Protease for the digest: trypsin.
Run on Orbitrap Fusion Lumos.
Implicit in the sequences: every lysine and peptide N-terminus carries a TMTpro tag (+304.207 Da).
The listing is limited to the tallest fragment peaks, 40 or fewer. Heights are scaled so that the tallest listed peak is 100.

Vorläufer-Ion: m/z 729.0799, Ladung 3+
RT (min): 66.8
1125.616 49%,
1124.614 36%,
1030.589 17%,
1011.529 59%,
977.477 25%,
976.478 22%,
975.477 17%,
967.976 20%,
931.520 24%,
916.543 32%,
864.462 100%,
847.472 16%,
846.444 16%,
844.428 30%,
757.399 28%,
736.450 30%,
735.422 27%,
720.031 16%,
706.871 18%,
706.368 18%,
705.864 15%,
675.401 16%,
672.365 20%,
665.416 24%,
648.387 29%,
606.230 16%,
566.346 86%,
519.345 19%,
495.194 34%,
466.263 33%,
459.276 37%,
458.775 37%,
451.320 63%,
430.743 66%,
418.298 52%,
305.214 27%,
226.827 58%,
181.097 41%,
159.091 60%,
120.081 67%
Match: LEQQGAVVLVSGGVQSPGR
Probability correct: 0.90
PTMs: only the fixed ones | Matched intensity: 15% | Bond coverage: 6 of 18 | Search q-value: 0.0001 | Observed mass: 2184.218 Da
Fragment assignments:
305.214 tag ion
418.298 b1
519.345 a2
675.401 b3
757.399 y8
844.428 y9
931.520 b6
1030.589 b7